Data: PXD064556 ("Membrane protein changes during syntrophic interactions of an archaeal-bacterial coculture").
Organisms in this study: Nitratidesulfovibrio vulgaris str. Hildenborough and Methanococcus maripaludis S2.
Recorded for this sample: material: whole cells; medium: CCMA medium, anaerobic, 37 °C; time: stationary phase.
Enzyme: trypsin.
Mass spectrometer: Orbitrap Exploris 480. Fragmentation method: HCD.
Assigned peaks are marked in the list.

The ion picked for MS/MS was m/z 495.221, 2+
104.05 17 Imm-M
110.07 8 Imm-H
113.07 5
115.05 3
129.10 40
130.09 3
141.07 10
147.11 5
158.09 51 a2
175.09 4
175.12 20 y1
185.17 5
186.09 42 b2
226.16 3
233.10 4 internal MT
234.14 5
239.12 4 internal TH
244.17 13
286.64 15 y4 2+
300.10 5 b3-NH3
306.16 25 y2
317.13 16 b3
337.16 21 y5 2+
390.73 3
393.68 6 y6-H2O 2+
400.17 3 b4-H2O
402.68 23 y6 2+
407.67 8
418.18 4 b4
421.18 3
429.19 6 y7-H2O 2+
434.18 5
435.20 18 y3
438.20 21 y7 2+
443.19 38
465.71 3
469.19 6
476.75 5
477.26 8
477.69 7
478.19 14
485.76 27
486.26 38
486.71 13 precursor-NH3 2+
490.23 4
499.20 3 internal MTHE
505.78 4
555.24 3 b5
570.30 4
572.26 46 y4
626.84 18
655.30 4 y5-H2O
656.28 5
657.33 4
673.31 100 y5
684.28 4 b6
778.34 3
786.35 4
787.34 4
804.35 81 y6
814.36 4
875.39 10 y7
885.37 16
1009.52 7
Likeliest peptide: NAMTHEMR [0.99]
Modified residues: none; Molecular formula: C38H64N14O13S2; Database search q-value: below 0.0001; From protein: Uncharacterized protein (DVU_0040, Q72G21); Measured neutral mass: 988.427 Da; Order taken from the database: none